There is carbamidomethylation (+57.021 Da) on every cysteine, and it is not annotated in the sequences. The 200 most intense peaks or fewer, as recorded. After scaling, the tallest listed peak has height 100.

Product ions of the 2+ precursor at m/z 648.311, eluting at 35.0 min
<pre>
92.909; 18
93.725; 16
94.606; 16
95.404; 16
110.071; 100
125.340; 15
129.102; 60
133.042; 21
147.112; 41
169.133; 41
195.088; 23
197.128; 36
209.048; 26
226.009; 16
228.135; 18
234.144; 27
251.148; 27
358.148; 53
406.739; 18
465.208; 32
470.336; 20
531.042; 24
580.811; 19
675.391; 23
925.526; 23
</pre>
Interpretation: YGHLNFVCASK
Confidence: 90%
Formula: C58H86N16O16S
Theoretical neutral mass: 1294.6128 Da
Cleavages seen: 4 of 10
Residues whose order the peaks leave open: Y1-H3, L4-V7, C8-A9
Interpreted peaks: 147.11 (y1) | 234.14 (y2) | 465.21 (y4) | 358.15 (b3) | 129.10 (y1-H2O) | 110.07 (imm H) | 133.04 (imm C(cam))

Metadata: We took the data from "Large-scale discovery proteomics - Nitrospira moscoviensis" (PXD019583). Sample: Nitrospira moscoviensis. Recorded for this sample: run type: fraction series; strain: M-1; genome: NZ_CP011801.1; material: cells; medium: NOB mineral salts medium with nitrite; setting: membrane bioreactor, steady state; extract: soluble protein fraction, high pH reversed-phase fractionated; fraction: high pH fraction 6. Digestion: trypsin. Measured on Q Exactive.